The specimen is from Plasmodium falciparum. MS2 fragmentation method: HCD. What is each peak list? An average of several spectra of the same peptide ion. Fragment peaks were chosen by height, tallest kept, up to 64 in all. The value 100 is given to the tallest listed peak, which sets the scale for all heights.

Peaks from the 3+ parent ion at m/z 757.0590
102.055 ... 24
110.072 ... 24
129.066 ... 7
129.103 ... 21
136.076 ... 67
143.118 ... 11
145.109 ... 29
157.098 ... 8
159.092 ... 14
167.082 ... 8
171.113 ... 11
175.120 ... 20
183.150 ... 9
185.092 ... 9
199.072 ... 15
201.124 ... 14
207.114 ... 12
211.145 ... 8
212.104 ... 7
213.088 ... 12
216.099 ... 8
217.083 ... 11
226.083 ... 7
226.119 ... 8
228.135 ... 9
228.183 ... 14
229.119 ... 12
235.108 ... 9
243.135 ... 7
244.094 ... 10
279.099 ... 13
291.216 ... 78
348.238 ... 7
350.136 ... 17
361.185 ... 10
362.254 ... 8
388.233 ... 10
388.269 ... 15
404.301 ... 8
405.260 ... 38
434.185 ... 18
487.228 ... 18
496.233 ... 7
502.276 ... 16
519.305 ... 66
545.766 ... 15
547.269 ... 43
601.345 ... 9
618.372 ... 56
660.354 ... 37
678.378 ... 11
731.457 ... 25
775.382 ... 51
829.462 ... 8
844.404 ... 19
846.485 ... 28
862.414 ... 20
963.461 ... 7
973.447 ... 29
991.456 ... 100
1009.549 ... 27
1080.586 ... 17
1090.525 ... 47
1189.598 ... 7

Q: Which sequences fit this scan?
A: (+144.10)-EC(+57.02)IIDSEVVAYDIVNNK(+144.10) (confidence 0.99)

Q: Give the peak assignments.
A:
- imm E, 102.055
- imm Y, 136.076
- internal VA-CO, 143.118
- tag ion, 145.109
- internal VA, 171.113
- internal SE-H2O, 199.072
- internal ID-CO, 201.124
- internal AY-CO, 207.114
- internal SE, 217.083
- internal ID, 229.119
- internal AY, 235.108
- internal YD, 279.099
- y1, 291.216
- internal AYD, 350.136
- y2-NH3, 388.233
- y2, 405.260
- b2, 434.185
- y3-NH3, 502.276
- y3, 519.305
- b3, 547.269
- y4-NH3, 601.345
- y4, 618.372
- b4, 660.354
- y5, 731.457
- b5, 775.382
- y6-NH3, 829.462
- b6-H2O, 844.404
- y6, 846.485
- b6, 862.414
- a7, 963.461
- b7-H2O, 973.447
- b7, 991.456
- y7, 1009.549
- y8, 1080.586
- b8, 1090.525
- b9, 1189.598

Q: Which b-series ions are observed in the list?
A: b2, b3, b4, b5, b6, b7, b8 and b9.

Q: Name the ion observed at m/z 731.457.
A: The signal at m/z 731.457 corresponds to y5, namely the last 5 residues (IVNNK), charge 1+.

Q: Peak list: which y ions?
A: y1, y2, y3, y4, y5, y6, y7 and y8.